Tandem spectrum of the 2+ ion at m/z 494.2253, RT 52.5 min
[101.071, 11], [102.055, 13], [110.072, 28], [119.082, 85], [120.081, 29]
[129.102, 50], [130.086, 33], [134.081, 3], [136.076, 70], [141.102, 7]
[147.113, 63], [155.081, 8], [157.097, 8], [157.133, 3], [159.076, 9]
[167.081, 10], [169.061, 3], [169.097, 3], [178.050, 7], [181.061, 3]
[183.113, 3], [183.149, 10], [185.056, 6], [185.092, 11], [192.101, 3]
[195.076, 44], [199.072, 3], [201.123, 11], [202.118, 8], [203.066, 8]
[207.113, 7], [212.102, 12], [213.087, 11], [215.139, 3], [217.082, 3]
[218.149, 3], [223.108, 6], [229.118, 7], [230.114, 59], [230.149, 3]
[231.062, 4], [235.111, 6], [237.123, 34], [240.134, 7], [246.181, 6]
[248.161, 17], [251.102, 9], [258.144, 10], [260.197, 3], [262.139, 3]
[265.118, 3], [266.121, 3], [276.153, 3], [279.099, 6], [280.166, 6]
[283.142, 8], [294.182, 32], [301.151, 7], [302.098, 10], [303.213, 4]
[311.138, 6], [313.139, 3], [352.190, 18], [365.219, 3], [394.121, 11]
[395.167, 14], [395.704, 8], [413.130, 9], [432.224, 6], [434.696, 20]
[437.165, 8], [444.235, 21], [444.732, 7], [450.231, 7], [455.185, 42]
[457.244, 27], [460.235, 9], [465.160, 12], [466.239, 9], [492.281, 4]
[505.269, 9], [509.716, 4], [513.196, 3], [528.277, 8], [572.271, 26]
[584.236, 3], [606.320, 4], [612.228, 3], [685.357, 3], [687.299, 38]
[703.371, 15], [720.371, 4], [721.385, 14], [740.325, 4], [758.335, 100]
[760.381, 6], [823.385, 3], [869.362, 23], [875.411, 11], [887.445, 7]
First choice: TQAN(deam)DYFK
ID confidence: 99%
PTMs: deamidation on N4; Monoisotopic mass: 986.4345 Da; Share of listed intensity explained: 50%; Neutral mass: 986.436 Da
Annotation: 758.335 = y6, 136.076 = Imm-Y, 147.113 = y1, 230.114 = b2, 129.102 = y1-H2O, 687.299 = y5, 130.086 = y1-NH3, 294.182 = y2, 120.081 = Imm-F, 457.244 = y3, 572.271 = y4, 869.362 = y7-NH3, 434.696 = y7-H2O 2+, 212.102 = b2-H2O, 465.160 = internal AN(deam)DY, 213.087 = b2-NH3, 101.071 = Imm-Q, 302.098 = internal AN(deam)D, 251.102 = internal DY-CO, 283.142 = b3-H2O, 203.066 = internal N(deam)D-CO, 202.118 = a2, 301.151 = b3, 311.138 = internal YF, 279.099 = internal DY, 740.325 = y6-H2O, 231.062 = internal N(deam)D, 513.196 = b5-H2O

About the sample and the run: The sample under study is from Homo sapiens. Cleaved with trypsin. Fragmentation mode: HCD.